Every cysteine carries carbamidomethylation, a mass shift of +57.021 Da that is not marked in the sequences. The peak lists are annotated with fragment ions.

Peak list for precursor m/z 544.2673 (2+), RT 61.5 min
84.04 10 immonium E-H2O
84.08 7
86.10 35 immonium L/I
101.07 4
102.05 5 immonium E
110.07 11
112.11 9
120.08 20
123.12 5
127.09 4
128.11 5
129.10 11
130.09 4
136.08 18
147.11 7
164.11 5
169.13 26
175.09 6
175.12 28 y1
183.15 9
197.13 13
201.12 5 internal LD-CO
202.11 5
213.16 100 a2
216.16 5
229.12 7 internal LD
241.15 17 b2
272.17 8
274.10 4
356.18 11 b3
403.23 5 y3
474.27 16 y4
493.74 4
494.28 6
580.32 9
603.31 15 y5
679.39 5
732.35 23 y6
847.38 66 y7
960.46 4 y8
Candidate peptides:
  [Delta:H(2)C(2)]-TLDEEALDR (fair, 75%)
Measured neutral mass: 1086.520 Da

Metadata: The sample material stems from Mus musculus. Sample details: strain: C57BL/6; material: jejunum enterocytes. Enzyme used for proteolysis: trypsin. Ions fragmented via HCD.